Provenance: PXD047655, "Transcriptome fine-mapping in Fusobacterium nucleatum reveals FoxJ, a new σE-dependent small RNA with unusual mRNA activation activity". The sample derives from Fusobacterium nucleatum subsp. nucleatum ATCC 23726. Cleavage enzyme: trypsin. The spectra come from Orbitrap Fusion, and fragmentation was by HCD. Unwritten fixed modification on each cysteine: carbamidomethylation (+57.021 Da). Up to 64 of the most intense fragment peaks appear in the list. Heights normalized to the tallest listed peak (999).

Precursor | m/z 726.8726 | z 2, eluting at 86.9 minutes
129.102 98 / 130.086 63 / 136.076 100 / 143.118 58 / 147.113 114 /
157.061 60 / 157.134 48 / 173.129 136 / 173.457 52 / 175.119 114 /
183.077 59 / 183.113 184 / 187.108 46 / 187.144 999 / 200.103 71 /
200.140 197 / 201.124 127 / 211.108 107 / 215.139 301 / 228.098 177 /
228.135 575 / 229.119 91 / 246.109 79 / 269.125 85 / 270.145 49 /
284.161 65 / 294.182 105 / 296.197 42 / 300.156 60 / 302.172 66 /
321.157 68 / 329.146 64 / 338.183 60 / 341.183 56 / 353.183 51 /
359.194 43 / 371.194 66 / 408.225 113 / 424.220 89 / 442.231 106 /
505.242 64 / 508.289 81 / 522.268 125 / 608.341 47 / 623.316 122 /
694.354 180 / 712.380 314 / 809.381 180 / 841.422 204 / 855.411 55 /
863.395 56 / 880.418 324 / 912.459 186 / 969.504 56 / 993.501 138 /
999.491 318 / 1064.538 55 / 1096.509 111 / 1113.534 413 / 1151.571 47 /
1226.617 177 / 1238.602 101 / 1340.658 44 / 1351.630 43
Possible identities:
1. TLSSAIAN(+0.98)ATNNFK: confident
Modifications: deamidation on N8
Molecular formula: C62H101N17O23
Precursor mass error: +3.5 ppm
Matched intensity: 45%
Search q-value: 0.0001
Protein match: Large ribosomal subunit protein uL22 (rplV, Q8RIG0)
Location: 50-63
Organism: Fusobacterium nucleatum
Precursor neutral mass: 1451.731 Da
Fragment assignments: y1 (147.11); y2 (294.18); y3 (408.23); y4 (522.27); y5 (623.32); y6 (694.35); y7 (809.38); y8 (880.42); y9 (993.50); y10 (1064.54); y11 (1151.57); y12 (1238.60); b2 (215.14); b3 (302.17); y1-H2O (129.10); y1-NH3 (130.09); y4-NH3 (505.24); y8-NH3 (863.40); b3-H2O (284.16); b4-H2O (371.19); b5-H2O (442.23); a2 (187.14); SSA-H2O internal (228.10); SSA internal (246.11); IAN(+0.98) internal (300.16); LSSA internal (359.19)